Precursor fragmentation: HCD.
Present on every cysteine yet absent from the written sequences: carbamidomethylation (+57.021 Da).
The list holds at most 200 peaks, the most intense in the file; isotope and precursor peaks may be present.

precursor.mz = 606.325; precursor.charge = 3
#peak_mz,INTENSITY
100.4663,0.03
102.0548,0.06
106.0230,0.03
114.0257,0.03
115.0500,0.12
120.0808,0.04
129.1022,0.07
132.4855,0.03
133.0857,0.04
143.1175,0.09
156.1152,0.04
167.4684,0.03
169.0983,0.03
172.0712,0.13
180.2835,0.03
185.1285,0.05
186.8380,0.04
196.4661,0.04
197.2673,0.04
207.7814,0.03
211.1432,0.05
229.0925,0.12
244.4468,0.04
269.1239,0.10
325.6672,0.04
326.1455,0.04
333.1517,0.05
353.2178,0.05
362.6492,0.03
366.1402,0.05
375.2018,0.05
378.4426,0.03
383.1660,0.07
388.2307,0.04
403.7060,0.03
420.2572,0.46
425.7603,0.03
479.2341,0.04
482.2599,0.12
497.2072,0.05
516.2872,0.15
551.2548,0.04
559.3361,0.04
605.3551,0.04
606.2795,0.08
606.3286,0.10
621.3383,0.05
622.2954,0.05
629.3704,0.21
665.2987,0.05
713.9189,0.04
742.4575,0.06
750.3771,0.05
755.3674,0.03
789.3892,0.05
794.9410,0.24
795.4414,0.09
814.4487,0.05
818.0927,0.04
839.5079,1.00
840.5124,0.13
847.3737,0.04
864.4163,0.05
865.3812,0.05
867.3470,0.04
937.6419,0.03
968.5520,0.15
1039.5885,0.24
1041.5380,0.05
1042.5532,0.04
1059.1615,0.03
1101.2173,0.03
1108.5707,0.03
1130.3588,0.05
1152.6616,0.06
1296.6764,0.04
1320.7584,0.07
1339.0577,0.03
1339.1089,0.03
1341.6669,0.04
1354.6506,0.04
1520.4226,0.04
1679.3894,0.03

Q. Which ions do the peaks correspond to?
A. 388.2307 y3, 516.2872 y4, 629.3704 y5, 742.4575 y6, 839.5079 y7, 420.2572 y7²⁺, 968.5520 y8, 1039.5885 y9, 1152.6616 y10, 1320.7584 y12, 794.9410 y15²⁺, 115.0500 b1, 172.0712 b2, 229.0925 b3, 326.1455 b4, 383.1660 b5, 497.2072 b6, 665.2987 b8, 814.4487 y16-H2O²⁺, 606.3286 p³⁺, 169.0983 internal-PA, 185.1285 internal-AL, 211.1432 internal-PL, 269.1239 internal-PGN, 353.2178 internal-PALA, 482.2599 internal-PALAE, 102.0548 imm E, 795.4414 y15²⁺ M+1, 840.5124 y7 M+1

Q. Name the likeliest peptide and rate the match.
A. (carb)-AGGPGNPALAEPLIQNVR
ID confidence: high

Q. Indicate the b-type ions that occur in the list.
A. b1, b2, b3, b4, b5, b6 and b8.

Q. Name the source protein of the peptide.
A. Carbamoyl-phosphate synthase [ammonia], mitochondrial (CPS1, P31327), residues 262 to 279.